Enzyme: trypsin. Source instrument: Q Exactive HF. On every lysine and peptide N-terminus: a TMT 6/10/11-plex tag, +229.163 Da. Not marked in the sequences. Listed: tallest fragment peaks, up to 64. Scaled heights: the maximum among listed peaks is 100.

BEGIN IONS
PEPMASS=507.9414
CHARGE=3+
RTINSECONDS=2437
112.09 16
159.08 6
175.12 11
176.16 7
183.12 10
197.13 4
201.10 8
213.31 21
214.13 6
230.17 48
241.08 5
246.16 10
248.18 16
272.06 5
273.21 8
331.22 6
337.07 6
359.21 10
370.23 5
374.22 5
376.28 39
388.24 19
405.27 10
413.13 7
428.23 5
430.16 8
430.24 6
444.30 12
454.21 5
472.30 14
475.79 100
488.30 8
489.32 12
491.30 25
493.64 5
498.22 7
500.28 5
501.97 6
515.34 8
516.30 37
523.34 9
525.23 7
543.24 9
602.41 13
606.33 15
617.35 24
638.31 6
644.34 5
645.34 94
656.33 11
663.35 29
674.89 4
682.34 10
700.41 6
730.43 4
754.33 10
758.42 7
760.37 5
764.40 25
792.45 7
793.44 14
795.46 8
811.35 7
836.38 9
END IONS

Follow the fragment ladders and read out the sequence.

The precursor sits at m/z 507.9414 with charge 3+, so the neutral mass is 1520.802 Da.

y series from the C-terminal end, starting value H2O + H+ (19.018):
y1 376.28: +357.26 = K(+229.16)
y2 491.30: +115.02 = D
y3 606.33: +115.03 = D
y4 663.35: +57.02 = G
y5 764.40: +101.05 = T
Delta (MH+ - last y): 757.41 = an open gap

The b-ion series, read from the N-terminus, with a start of 1.007 (one proton):
b2 388.24: +387.23 = a gap (could be A + S, or G + T, after taking off the terminal +229.16, in either order)
b3 516.30: +128.06 = Q
b4 645.34: +129.04 = E
b5 758.42: +113.08 = L/I

That gives {387.23}QELTGDDK; these steps do not settle the rest. Each L may be isoleucine.

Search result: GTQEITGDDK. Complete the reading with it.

387.23 = [+229.1629]-GT (calculated 387.232)
Whole peptide: calculated 1520.809 Da, measured 1520.802.

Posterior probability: 0.99
Fragment matches: 376.28 -> y1; 491.30 -> y2; 246.16 -> y2²⁺; 606.33 -> y3; 663.35 -> y4; 764.40 -> y5; 388.24 -> b2; 516.30 -> b3; 645.34 -> b4; 758.42 -> b5; 430.24 -> y6-H2O²⁺; 370.23 -> b2-H2O; 488.30 -> a3; 617.35 -> a4; 730.43 -> a5; 230.17 -> intact tag